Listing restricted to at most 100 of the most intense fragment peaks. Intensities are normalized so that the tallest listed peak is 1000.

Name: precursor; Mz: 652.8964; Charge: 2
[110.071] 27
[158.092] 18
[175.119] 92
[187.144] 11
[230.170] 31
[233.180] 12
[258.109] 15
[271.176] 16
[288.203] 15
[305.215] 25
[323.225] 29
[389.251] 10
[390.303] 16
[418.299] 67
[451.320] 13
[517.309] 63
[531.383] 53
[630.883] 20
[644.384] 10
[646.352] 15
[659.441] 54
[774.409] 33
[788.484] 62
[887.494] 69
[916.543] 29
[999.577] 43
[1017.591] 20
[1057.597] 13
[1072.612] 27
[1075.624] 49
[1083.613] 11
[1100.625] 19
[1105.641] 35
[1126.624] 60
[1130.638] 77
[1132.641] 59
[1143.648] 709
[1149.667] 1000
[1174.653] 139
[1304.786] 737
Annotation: parent at 1304.786; y1 at 175.119; y7 at 887.494; b1 at 418.299; y4 at 517.309; b4 at 788.484; b3 at 659.441; b2 at 531.383; b6-18 at 999.577; y6 at 774.409; b5 at 916.543; whole tag at 305.215; b6 at 1017.591; y1-17 at 158.092; y2-17 at 271.176; a1 at 390.303; y2 at 288.203; y5 at 646.352; y3 at 389.251; parent-17^2 at 644.384
Best hit: (tmtpro)-LLQEQTLR (secure, 99%)
PTMs: a TMTpro tag on the N-terminus
Monoisotopic mass: 1303.7784 Da
Precursor mass error: -0.1 ppm
Intensity explained: 38%
Backbone bonds with an ion: 7 of 7
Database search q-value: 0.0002
Order taken from the database: none

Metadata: The biological material was derived from Rattus norvegicus. The sample: material: hippocampus; time: young adult (8 weeks old at start); tmt mix: ethanol gavage and water gavage rats; fraction: 5. Proteins were cut into peptides with trypsin. These spectra were measured on Q Exactive HF.